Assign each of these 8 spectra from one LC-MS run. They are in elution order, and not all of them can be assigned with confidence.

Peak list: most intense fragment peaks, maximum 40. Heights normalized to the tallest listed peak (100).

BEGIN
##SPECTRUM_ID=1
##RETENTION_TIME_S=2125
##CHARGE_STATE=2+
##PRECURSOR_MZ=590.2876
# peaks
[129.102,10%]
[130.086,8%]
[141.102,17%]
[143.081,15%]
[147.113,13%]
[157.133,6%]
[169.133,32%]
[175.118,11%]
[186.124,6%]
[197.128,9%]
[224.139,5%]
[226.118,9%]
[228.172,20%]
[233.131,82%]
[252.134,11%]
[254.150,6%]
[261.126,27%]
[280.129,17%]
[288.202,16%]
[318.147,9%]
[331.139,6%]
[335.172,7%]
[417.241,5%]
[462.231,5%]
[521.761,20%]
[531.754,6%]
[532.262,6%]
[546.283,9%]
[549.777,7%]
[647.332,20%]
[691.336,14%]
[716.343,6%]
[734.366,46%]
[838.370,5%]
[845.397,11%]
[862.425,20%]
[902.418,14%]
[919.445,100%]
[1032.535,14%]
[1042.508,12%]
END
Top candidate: M[+15.9949]LGQSTEELR [99%]
Molecular formula: C47H82N14O19S
Mass error: +0.4 ppm
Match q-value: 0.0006
From protein: Apolipoprotein E (APOE, P02649)
Termini: one end was not made by the enzyme
Fragment matches: y1+ +R = 175.118 | y2+ +L = 288.202 | y3+ +E = 417.241 | y4+ +E = 546.283 | y5+ +T = 647.332 | y6+ +S = 734.366 | y7+ +Q = 862.425 | y8+ +G = 919.445 | y9+ +L = 1032.535 | b2+ +M[+15.9949]L = 261.126 | b3+ +G = 318.147 | y7-NH3+ = 845.397 | y8-NH3+ = 902.418 | b2-CH4SO+ = 197.128 | b3-CH4SO+ = 254.150 | a2+ = 233.131

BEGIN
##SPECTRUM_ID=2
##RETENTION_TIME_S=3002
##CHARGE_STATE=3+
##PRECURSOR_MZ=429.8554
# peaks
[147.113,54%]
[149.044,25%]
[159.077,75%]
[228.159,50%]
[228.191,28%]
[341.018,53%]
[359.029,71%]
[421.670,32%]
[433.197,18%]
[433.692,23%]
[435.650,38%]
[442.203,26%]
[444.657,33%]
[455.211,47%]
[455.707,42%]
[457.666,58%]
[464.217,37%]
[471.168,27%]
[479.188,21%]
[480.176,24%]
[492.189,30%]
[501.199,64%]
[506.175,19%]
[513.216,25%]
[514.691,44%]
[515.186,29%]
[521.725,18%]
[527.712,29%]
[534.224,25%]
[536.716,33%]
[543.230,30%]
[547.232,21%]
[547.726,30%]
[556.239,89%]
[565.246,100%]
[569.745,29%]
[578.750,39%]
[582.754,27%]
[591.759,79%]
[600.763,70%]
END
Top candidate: SASDLTWDNLK plus a calcium ion in place of two protons (+37.947 Da), site not determined [90%]
From protein: Serotransferrin (TF, P02787)
Fragment matches: y1+ +K = 147.113 | y7++ = 464.217 | y8++ +D = 521.725 | y9++ +S = 565.246 | y10++ +A = 600.763 | b2+ +SA = 159.077 | y7-H2O++ = 455.211 | y7-NH3++ = 455.707 | y8-NH3++ = 513.216 | y9-H2O++ = 556.239 | y10-H2O++ = 591.759

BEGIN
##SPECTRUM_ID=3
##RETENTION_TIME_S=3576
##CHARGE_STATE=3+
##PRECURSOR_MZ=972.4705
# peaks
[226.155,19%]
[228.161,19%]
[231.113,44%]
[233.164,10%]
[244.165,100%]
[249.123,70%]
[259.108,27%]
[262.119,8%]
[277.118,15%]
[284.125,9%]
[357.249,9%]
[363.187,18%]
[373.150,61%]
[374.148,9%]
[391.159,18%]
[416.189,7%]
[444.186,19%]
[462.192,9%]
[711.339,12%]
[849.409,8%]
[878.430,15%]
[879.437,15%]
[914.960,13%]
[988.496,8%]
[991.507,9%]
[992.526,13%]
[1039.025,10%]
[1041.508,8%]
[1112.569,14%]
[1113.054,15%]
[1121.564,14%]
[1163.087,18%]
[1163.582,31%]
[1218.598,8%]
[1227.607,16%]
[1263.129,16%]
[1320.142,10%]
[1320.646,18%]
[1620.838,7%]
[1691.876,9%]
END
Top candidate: EFNAETFTFHADIC[+57.0215]TLSEKERQ[+0.9840]IK [70%] or other [30%]
Fragment matches: y13+ = 1620.838 | y14+ +A = 1691.876 | y15++ +H = 914.960 | y16++ +F = 988.496 | y17++ +T = 1039.025 | y18++ +F = 1112.569 | y19++ +T = 1163.087 | y20++ +E = 1227.607 | y21++ +A = 1263.129 | y22++ +N = 1320.142 | b2+ +EF = 277.118 | b3+ +N = 391.159 | b4+ +A = 462.192 | y20-H2O++ = 1218.598 | b2-H2O+ = 259.108 | b3-H2O+ = 373.150 | b4-H2O+ = 444.186 | a2+ = 249.123 | FN internal = 262.119 | y19++ 13C = 1163.582 | y22++ 13C = 1320.646

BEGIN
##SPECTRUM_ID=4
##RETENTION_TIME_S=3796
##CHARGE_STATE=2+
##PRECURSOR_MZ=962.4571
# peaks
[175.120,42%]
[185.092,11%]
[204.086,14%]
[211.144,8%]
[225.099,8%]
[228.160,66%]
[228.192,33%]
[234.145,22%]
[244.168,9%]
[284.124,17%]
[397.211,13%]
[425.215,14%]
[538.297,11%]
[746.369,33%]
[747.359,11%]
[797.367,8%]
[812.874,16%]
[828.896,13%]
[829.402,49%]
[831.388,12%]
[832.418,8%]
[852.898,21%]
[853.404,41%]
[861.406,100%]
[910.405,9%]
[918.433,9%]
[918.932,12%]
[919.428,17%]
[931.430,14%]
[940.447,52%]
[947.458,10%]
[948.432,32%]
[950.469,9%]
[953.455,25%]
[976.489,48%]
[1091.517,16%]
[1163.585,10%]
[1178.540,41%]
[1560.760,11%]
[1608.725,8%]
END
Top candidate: TTPPVLDSDGSFFLYSR, carrying a sodium ion in place of a proton (+21.982 Da) at an undetermined site [90%]
From protein: Immunoglobulin heavy constant gamma 4 (IGHG4, P01861)
Fragment matches: y1+ +R = 175.120 | y3+ +YS = 425.215 | y4+ +L = 538.297 | y8+ = 976.489 | y9+ +D = 1091.517 | y10+ +S = 1178.540 | y14++ = 812.874 | y15++ +P = 861.406 | b4+ = 397.211 | b7+ +VLD[+21.9819] = 746.369 | b9+ +SD = 948.432 | y15-NH3++ = 852.898 | b2-H2O+ = 185.092 | p-H2O++ = 953.455 | y15-NH3++ 13C = 853.404

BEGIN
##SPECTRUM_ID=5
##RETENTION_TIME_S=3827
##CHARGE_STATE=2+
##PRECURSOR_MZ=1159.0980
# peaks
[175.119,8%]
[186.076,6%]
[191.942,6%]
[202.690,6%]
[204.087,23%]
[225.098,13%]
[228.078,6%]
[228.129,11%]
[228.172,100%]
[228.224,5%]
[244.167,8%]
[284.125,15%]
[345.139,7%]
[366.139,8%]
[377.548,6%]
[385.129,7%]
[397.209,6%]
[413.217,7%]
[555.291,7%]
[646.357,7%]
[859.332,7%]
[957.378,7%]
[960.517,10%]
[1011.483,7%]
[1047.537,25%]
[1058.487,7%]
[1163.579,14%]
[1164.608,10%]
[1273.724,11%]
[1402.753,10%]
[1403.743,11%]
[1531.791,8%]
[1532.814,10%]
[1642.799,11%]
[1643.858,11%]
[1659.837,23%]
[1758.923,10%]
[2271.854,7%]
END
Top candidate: TLSEQVQEELLSSQVTQELR [90%]
Molecular formula: C97H165N27O38
Mass error: +0.2 ppm
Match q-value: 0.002
From protein: Apolipoprotein E (APOE, P02649)
Termini: one end was not made by the enzyme
Fragment matches: y1+ +R = 175.119 | y5+ = 646.357 | y8+ +SQV = 960.517 | y9+ +S = 1047.537 | y11+ +LL = 1273.724 | y12+ +E = 1402.753 | y13+ +E = 1531.791 | y14+ +Q = 1659.837 | y15+ +V = 1758.923 | y14-NH3+ = 1642.799 | SEQ internal = 345.139

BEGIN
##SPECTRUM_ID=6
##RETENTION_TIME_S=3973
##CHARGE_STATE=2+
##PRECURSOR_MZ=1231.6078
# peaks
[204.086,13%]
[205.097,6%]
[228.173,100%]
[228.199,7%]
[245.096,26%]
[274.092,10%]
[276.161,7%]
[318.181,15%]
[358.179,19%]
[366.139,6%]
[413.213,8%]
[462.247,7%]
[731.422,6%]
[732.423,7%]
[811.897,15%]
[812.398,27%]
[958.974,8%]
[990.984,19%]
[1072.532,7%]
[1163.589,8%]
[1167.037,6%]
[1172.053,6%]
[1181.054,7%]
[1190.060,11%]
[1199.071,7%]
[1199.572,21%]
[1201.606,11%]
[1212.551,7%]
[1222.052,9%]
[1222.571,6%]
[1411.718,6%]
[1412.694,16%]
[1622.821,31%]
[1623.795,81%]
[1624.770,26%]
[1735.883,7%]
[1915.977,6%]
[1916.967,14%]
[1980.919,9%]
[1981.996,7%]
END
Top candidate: GFIYPM[+15.9949]LPGGPGGPGAEDVAVWTR as its M+2 isotope [85%] or GFIYP[+15.9949]MLPGGPGGPGAEDVAVWTR as its M+2 isotope [5%]
Localization is not certain.
Molecular formula: C113H166N28O32S
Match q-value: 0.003
From protein: Multiple epidermal growth factor-like domains protein 8 (MEGF8, Q7Z7M0)
Fragment matches (top candidate): y3+ +WTR = 462.247 | y6+ +VAV = 731.422 | y14+ = 1411.718 | y17+ +PGG = 1622.821 | y17++ = 811.897 | y18+ +L = 1735.883 | b2+ +GF = 205.097 | b3+ +I = 318.181 | y20-CH4SO+ = 1915.977 | b21-H2O+ = 1980.919 | y6+ 13C = 732.423 | y17++ 13C = 812.398 | y20-CH4SO+ 13C = 1916.967

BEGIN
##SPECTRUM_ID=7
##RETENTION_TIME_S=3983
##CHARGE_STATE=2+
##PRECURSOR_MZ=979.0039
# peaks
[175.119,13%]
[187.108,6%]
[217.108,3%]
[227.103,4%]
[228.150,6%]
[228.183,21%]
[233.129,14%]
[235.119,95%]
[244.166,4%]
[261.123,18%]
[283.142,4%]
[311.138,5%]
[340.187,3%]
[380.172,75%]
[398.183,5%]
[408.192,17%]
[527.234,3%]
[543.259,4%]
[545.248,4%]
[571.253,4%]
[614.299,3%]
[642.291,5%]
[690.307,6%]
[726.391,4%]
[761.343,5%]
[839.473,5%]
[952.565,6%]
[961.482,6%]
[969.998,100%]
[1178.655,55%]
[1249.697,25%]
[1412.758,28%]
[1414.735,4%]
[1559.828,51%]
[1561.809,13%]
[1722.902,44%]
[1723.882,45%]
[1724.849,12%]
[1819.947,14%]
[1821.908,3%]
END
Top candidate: HPYFYAPELLFFAK[+58.0055]R [70%] or other [30%]
Fragment matches: y1+ +R = 175.119 | y5+ = 726.391 | y6+ +L = 839.473 | y7+ +L = 952.565 | y9+ +PE = 1178.655 | y10+ +A = 1249.697 | y11+ +Y = 1412.758 | y12+ +F = 1559.828 | y13+ +Y = 1722.902 | y14+ +P = 1819.947 | b2+ +HP = 235.119 | b3+ +Y = 398.183 | b4+ +F = 545.248 | b2-H2O+ = 217.108 | b3-H2O+ = 380.172 | b4-H2O+ = 527.234 | b5-H2O+ = 690.307 | b6-H2O+ = 761.343 | p-H2O++ = 969.998 | PE internal = 227.103 | PY-CO internal = 233.129 | PY internal = 261.123 | YF-CO internal = 283.142 | YF internal = 311.138 | PEL internal = 340.187 | PYF internal = 408.192 | PYFY internal = 571.253 | PYFYA internal = 642.291

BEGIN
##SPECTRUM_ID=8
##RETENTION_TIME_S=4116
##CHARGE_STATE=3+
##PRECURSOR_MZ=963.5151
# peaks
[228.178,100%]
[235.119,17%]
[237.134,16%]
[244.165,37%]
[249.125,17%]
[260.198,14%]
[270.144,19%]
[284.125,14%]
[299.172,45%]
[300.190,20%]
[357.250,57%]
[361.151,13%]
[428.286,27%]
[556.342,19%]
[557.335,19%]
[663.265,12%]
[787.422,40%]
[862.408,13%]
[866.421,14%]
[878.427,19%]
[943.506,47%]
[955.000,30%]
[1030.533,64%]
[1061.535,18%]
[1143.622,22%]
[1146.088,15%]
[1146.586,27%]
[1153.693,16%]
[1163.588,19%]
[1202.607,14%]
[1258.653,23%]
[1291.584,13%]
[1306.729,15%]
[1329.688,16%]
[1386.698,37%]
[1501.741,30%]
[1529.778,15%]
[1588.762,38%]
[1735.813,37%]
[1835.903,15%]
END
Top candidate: SVLGQLGITK[+58.0055]VFSNGADLSGVTEEAPLK [35%] or other [65%]
Fragment matches: y2+ +LK = 260.198 | y3+ +P = 357.250 | y4+ +A = 428.286 | y5+ +E = 557.335 | y7+ +TE = 787.422 | y9+ +GV = 943.506 | y10+ +S = 1030.533 | y11+ +L = 1143.622 | y12+ +D = 1258.653 | y13+ +A = 1329.688 | y14+ +G = 1386.698 | y22++ = 1146.088 | b3+ +SVL = 300.190 | LGQ internal = 299.172 | y22++ 13C = 1146.586

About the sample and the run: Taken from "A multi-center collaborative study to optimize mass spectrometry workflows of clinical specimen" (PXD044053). The biological material was derived from Homo sapiens. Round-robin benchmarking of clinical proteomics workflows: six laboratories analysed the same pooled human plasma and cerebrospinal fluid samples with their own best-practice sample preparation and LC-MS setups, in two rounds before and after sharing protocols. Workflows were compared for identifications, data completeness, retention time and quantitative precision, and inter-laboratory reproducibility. Pooled plasma or CSF digested with lab-specific protocols (in-gel, in-solution, SP3, PreOmics kits; trypsin or LysC-trypsin), iRT peptides spiked; nano/micro-flow LC on Orbitrap (Exploris, Q Exactive HF/HF-X) or timsTOF, DDA and DIA, ten replicates per setup. enzyme=trypsin. Fragmentation technique: HCD.